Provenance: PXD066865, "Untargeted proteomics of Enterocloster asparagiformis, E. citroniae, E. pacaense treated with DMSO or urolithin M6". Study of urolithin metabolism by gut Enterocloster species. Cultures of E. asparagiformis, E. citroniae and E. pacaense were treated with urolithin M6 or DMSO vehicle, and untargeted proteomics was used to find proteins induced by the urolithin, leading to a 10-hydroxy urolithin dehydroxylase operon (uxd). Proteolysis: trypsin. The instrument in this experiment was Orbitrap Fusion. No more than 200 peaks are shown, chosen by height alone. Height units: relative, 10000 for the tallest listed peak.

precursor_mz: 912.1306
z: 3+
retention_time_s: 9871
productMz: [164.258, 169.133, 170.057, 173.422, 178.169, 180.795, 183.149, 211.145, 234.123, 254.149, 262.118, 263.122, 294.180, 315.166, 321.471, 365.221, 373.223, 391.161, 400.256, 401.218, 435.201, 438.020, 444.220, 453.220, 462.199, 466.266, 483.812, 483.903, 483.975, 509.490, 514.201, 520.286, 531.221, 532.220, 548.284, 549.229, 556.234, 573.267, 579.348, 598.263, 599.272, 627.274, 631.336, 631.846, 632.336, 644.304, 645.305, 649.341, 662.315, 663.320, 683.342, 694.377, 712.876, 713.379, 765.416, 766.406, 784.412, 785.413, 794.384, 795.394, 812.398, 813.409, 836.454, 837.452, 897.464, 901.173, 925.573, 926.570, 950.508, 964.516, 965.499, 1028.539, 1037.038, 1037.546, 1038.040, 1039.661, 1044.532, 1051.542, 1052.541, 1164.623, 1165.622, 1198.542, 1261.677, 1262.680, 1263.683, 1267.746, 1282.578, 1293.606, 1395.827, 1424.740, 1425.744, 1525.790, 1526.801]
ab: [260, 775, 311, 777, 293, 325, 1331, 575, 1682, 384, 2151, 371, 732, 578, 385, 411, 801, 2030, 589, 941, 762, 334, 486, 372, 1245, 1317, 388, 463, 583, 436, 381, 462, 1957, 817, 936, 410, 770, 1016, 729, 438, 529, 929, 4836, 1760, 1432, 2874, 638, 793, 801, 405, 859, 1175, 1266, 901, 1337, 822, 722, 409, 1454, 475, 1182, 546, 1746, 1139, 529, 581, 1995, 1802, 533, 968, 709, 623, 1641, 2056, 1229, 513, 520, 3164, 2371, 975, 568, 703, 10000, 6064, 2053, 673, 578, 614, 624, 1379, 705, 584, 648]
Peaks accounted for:
183.149  int IP-CO
211.145  int IP
234.123  a2
254.149  int PVG
262.118  b2
263.122  b2 M+1
294.180  y2
365.221  y3
391.161  b3
401.218  int PVGF
462.199  b4
466.266  y4
531.221  b5-H2O
532.220  b5-H2O M+1
548.284  int PVGFF
549.229  b5
579.348  y5
644.304  b6-H2O
645.305  b6-H2O M+1
662.315  b6
663.320  b6 M+1
694.377  y6
712.876  y13++
713.379  y13++ M+1
765.416  y7
836.454  y8
837.452  y8 M+1
964.516  y9
1037.038  y19++
1037.546  y19++ M+1
1038.040  y19++ M+2
1051.542  y10
1052.541  y10 M+1
1164.623  y11
1165.622  y11 M+1
1261.677  y12
1262.680  y12 M+1
1263.683  y12 M+2
1293.606  b12-NH3
1424.740  y13
1425.744  y13 M+1
1525.790  y14
1526.801  y14 M+1
Candidate: NFEASIPVGFFTYPISQAADITAFK
Chance of being right: 99%
Other contenders: nothing close
Modified residues: none; Molecular formula: C130H188N28O37; Theoretical neutral mass: 2733.3690 Da; Matched intensity: 63%; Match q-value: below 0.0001; Stretches of unproven order: N1-F2, P7-F11, F24-K25